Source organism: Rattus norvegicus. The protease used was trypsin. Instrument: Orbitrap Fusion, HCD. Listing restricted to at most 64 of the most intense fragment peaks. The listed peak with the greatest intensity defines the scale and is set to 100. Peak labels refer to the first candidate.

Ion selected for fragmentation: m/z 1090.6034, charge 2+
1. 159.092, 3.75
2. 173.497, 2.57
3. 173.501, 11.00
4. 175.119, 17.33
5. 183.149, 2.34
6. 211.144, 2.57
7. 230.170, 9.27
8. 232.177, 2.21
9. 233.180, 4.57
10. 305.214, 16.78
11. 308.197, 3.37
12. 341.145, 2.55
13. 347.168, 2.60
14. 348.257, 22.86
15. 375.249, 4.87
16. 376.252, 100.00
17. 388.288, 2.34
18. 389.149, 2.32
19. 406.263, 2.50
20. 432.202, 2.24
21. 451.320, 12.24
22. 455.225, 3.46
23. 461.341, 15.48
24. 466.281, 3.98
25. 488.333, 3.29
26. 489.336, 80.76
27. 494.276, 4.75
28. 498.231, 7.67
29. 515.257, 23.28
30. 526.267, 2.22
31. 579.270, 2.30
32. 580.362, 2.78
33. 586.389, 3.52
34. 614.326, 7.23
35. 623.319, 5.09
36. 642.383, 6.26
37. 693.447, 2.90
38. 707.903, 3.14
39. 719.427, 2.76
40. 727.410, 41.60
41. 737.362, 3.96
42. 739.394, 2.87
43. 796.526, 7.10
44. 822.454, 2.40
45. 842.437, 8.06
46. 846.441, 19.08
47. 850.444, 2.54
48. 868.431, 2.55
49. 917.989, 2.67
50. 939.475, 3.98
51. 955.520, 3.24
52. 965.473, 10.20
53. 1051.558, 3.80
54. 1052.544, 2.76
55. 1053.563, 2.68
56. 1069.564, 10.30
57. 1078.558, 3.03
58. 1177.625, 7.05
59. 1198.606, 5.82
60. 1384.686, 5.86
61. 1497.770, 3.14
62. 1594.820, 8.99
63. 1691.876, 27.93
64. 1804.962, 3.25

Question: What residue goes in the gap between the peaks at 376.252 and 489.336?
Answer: That is a gap of 113.084, so it matches leucine or isoleucine (L/I) (residue mass 113.084).

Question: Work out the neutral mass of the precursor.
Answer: 2179.192 Da, found by subtracting 1.00728 from the m/z and multiplying the difference by 2.

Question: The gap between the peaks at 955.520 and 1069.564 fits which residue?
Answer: The match is asparagine (N): gap 114.044, residue mass 114.043.

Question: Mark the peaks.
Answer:
* 175.119 = y1 +R
* 347.168 = y3 +GD
* 515.257 = y5 +PA
* 614.326 = y6 +V
* 727.410 = y7 +L
* 842.437 = y8 +D
* 955.520 = y9 +L
* 1069.564 = y10 +N
* 1198.606 = y11 +E
* 1384.686 = y12 +W
* 1497.770 = y13 +L
* 1594.820 = y14 +P
* 1691.876 = y15 +P
* 846.441 = y15 2+
* 1804.962 = y16 +L
* 376.252 = b1 +(tmtpro)-A
* 489.336 = b2 +L
* 586.389 = b3 +P
* 796.526 = b5 +PL
* 498.231 = y5-NH3
* 1051.558 = y10-H2O
* 1052.544 = y10-NH3
* 348.257 = a1
* 461.341 = a2
* 183.149 = internal LP-CO
* 211.144 = internal LP
* 308.197 = internal LPP
* 341.145 = internal PAGD
* 494.276 = internal PPLW
* 526.267 = internal PLWE
* 623.319 = internal PPLWE
* 737.362 = internal PPLWEN
* 159.092 = imm W
* 305.214 = intact tag

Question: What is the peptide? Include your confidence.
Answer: (tmtpro)-ALPPLWENLDLVPAGDR, secure

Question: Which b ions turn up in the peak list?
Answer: b1, b2, b3 and b5.

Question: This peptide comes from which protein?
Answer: Carbonic anhydrase 5B, mitochondrial (Ca5b, Q66HG6), residues 47 to 63 (shared; other genes: 2).

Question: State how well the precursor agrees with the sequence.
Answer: theoretical_mz=1090.6054; error=-1.8 ppm.

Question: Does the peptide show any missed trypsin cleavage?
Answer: Missed cleavages: none.